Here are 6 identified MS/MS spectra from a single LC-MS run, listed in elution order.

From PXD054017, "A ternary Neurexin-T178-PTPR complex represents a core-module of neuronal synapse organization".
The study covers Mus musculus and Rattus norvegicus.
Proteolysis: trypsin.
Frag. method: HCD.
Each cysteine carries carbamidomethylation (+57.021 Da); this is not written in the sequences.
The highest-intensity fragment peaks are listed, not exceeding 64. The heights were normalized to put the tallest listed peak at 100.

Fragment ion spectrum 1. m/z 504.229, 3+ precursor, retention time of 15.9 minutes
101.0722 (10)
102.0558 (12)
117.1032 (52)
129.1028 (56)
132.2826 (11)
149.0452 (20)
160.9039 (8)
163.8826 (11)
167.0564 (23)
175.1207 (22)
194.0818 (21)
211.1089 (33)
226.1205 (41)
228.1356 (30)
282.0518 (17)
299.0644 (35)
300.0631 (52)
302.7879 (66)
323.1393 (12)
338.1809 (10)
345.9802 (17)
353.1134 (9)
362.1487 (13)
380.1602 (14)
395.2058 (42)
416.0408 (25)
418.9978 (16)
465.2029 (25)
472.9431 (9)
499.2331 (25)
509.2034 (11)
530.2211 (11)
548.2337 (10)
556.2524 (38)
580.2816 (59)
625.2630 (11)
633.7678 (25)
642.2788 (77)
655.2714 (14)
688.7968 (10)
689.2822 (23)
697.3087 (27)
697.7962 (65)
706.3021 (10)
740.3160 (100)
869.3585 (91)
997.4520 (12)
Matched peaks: {"175.1207": "y_1+ +R", "338.1809": "y_2+ +Y", "395.2058": "y_3+ +G", "580.2816": "y_5+ +GQ", "740.3160": "y_6+ +C", "869.3585": "y_7+ +E", "997.4520": "y_8+ +K", "499.2331": "y_8++", "556.2524": "y_9++ +N", "642.2788": "y_11++ +GD", "706.3021": "y_12++ +Q", "228.1356": "b_2+ +VQ", "362.1487": "y_6-NH3++", "633.7678": "y_11-NH3++", "697.3087": "y_12-H2O++", "697.7962": "y_12-NH3++", "211.1089": "b_2-NH3+", "101.0722": "imm Q", "102.0558": "imm E"}
Peptide matches: {"VQGDNKECGQGYR": "almost certain, 99%"}
Calculated mass: 1509.6630 Da
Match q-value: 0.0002
Protein's organism: Rattus norvegicus
Measured neutral mass: 1509.665 Da

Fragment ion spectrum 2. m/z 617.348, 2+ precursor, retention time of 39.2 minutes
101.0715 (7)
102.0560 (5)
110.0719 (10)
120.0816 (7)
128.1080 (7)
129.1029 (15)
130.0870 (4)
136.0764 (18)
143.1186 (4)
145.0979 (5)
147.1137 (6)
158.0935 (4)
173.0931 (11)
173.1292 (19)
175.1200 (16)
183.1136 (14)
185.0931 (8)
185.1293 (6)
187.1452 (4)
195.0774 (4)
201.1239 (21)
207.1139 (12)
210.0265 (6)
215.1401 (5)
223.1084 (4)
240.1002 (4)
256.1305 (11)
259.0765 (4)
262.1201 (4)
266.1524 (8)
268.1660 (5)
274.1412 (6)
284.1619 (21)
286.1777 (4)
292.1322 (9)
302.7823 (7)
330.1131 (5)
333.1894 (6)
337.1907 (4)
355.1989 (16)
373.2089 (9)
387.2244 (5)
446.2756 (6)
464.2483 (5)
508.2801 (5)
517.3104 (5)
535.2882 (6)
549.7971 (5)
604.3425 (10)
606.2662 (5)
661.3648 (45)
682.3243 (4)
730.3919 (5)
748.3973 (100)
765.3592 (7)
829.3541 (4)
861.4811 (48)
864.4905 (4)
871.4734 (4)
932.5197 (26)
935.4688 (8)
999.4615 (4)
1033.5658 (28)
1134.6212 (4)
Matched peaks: {"175.1200": "y_1+ +R", "333.1894": "y_3+ +TG", "446.2756": "y_4+ +L", "517.3104": "y_5+ +A", "604.3425": "y_6+ +S", "661.3648": "y_7+ +G", "748.3973": "y_8+ +S", "861.4811": "y_9+ +L", "932.5197": "y_10+ +A", "1033.5658": "y_11+ +T", "1134.6212": "y_12+ +T", "201.1239": "b_2+ +VT", "373.2089": "b_4+ +TA", "158.0935": "y_1-NH3+", "730.3919": "y_8-H2O+", "508.2801": "y_11-H2O++", "183.1136": "b_2-H2O+", "284.1619": "b_3-H2O+", "355.1989": "b_4-H2O+", "173.1292": "a_2+", "145.0979": "internal-TA-CO", "173.0931": "internal-TA", "185.1293": "internal-AL", "187.1452": "internal-LT-CO", "215.1401": "internal-LT", "256.1305": "internal-TTA-H2O", "268.1660": "internal-TAL-H2O", "274.1412": "internal-TTA", "286.1777": "internal-TAL", "387.2244": "internal-TTAL"}
Peptide matches: {"VTTALSGSALTGR": "almost certain, 99%"}
Calculated mass: 1232.6725 Da
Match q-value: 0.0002
Protein's organism: Rattus norvegicus
Measured neutral mass: 1232.681 Da

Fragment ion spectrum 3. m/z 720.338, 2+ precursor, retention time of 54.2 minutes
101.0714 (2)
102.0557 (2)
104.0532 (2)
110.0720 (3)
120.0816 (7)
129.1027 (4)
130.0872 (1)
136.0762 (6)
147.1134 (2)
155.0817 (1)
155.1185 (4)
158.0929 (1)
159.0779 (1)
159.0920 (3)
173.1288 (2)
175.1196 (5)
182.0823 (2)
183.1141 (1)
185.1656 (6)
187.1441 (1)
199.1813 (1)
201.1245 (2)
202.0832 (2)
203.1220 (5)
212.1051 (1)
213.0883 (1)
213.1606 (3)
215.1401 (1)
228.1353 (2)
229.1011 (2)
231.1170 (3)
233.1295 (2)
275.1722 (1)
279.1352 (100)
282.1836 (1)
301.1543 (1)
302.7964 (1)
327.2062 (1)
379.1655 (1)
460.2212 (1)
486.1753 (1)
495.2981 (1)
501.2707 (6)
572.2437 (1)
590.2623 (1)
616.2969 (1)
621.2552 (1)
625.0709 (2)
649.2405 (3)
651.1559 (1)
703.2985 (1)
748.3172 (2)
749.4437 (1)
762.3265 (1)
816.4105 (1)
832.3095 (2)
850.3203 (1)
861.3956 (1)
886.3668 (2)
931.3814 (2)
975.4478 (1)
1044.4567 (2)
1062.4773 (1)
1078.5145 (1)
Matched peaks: {"147.1134": "y_1+ +K", "275.1722": "y_2+ +Q", "501.2707": "y_4+ +PE", "616.2969": "y_5+ +D", "816.4105": "y_7+ +TV", "1078.5145": "y_9+ +DF", "231.1170": "b_2+ +VM", "129.1027": "y_1-H2O+", "130.0872": "y_1-NH3+", "203.1220": "a_2+", "101.0714": "imm Q", "102.0557": "imm E", "104.0532": "imm M", "120.0816": "imm F"}
Peptide matches: {"VMMDFTVDPEQK": "highly likely, 90%"}
Calculated mass: 1438.6472 Da
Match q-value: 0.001
Measured neutral mass: 1438.661 Da

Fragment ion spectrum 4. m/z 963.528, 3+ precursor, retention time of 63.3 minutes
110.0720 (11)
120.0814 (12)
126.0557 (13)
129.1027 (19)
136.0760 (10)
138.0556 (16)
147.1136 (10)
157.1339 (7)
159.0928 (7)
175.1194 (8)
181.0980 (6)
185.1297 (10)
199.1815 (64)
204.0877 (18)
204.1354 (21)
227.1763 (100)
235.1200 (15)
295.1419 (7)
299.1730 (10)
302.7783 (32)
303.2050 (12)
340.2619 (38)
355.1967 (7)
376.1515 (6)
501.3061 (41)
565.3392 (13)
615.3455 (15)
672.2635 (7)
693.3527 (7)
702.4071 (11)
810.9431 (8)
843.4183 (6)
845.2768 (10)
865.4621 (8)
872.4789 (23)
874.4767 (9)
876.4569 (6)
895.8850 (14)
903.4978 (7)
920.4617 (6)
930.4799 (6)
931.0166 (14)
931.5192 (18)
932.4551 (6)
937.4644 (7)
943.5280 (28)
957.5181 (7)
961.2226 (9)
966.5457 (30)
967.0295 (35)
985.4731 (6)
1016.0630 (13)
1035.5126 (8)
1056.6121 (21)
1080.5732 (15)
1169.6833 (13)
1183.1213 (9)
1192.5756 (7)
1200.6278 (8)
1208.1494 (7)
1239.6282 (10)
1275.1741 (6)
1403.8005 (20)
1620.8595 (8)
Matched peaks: {"147.1136": "y_1+ +K", "204.1354": "y_2+ +G", "303.2050": "y_3+ +V", "501.3061": "y_5+ +PT", "615.3455": "y_6+ +N", "872.4789": "y_9+ +GTV", "943.5280": "y_10+ +A", "1056.6121": "y_11+ +L", "1169.6833": "y_12+ +L", "1403.8005": "y_14+ +PH", "702.4071": "y_14++", "874.4767": "y_17++ +QSE", "931.0166": "y_18++ +L", "966.5457": "y_19++ +A", "1016.0630": "y_20++ +V", "1239.6282": "y_24++", "1275.1741": "y_25++ +A", "227.1763": "b_2+ +LL", "340.2619": "b_3+ +L", "957.5181": "b_9+", "129.1027": "y_1-H2O+", "299.1730": "y_6-H2O++", "865.4621": "y_17-H2O++", "565.3392": "b_6-NH3+", "199.1815": "a_2+", "157.1339": "internal-LA-CO", "185.1297": "internal-LA", "235.1200": "internal-PH", "355.1967": "internal-PTVG", "110.0720": "imm H", "931.5192": "y_18++ iso1"}
Peptide matches: {"LLLANGM[+15.9949]EVALQSEPHLLAGTVNPTVGK": "almost certain, 99%"}
Calculated mass: 2887.5477 Da
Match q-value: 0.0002
Protein's organism: Rattus norvegicus
Measured neutral mass: 2887.562 Da

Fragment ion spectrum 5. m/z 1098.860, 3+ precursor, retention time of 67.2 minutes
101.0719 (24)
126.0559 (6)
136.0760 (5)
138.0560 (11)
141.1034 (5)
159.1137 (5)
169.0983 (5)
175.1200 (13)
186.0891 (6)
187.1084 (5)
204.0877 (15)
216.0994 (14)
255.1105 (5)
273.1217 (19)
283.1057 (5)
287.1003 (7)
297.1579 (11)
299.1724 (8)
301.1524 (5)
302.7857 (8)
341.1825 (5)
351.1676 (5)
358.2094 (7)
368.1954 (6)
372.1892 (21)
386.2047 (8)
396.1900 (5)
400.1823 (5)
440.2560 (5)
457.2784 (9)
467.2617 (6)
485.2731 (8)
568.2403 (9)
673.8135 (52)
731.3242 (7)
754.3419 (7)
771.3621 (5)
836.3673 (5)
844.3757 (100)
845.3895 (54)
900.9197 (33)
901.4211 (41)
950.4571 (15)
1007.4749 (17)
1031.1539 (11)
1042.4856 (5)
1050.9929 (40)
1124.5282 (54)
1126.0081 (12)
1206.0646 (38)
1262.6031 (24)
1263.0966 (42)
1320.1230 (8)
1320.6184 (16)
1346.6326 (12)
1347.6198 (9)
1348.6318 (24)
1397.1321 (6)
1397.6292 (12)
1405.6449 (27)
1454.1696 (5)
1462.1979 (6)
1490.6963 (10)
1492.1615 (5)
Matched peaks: {"175.1200": "y_1+ +R", "845.3895": "y_6+", "1346.6326": "y_10+", "673.8135": "y_10++", "731.3242": "y_11++ +D", "844.3757": "y_13++ +PE", "900.9197": "y_14++ +L", "950.4571": "y_15++ +V", "1007.4749": "y_16++ +N", "1050.9929": "y_17++ +S", "1124.5282": "y_18++ +F", "1206.0646": "y_19++ +Y", "1262.6031": "y_20++ +L", "1320.1230": "y_21++ +D", "1348.6318": "y_22++ +G", "1405.6449": "y_23++ +N", "1462.1979": "y_24++ +L", "1490.6963": "y_25++ +G", "187.1084": "b_2+ +VS", "372.1892": "b_4+ +QG", "485.2731": "b_5+ +L", "771.3621": "b_8+ +NGD", "1042.4856": "y_17-NH3++", "1397.1321": "y_23-NH3++", "169.0983": "b_2-H2O+", "297.1579": "b_3-H2O+", "467.2617": "b_5-H2O+", "754.3419": "b_8-NH3+", "159.1137": "a_2+", "457.2784": "a_5+", "186.0891": "internal-QG", "216.0994": "internal-SQ", "255.1105": "internal-SQG-H2O", "273.1217": "internal-SQG", "287.1003": "internal-NGD", "299.1724": "internal-QGL", "301.1524": "internal-SNV", "386.2047": "internal-SQGL", "400.1823": "internal-LNGD", "101.0719": "imm Q", "136.0760": "imm Y", "901.4211": "y_14++ iso1", "1263.0966": "y_20++ iso1", "1320.6184": "y_21++ iso1", "1397.6292": "y_23-NH3++ iso1"}
Peptide matches: {"VSQGLNGDLYFSNVLPEDTREDYICYAR": "almost certain, 99%"}
Calculated mass: 3293.5299 Da
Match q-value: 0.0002
Measured neutral mass: 3293.558 Da

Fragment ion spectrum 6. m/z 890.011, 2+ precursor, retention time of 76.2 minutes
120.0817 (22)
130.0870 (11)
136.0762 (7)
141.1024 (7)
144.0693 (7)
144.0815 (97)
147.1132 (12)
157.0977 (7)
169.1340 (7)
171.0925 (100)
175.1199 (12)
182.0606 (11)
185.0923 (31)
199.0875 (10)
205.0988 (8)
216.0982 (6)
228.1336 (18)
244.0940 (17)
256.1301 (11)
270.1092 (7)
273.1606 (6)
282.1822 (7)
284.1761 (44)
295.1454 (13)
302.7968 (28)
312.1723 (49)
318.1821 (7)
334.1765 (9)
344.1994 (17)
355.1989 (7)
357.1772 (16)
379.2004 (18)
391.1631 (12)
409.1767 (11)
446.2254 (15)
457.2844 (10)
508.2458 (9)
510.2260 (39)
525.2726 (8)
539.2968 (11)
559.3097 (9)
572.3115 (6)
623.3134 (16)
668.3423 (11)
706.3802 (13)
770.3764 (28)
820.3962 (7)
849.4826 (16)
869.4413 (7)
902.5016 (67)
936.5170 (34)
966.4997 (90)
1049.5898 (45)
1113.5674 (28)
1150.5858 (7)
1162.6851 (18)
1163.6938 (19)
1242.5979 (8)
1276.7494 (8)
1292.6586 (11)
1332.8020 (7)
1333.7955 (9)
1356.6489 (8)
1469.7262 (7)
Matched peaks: {"175.1199": "y_1+ +R", "849.4826": "y_7+", "936.5170": "y_8+ +S", "1049.5898": "y_9+ +L", "1162.6851": "y_10+ +L", "1332.8020": "y_12+ +GL", "205.0988": "b_2+ +FG", "318.1821": "b_3+ +L", "120.0817": "imm F", "136.0762": "imm Y", "1163.6938": "y_10+ iso1", "1333.7955": "y_12+ iso1"}
Peptide matches: {"FGLEGLLLSPTYLSLR": "highly likely, 90%"}
Calculated mass: 1777.9978 Da
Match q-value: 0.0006
Measured neutral mass: 1778.007 Da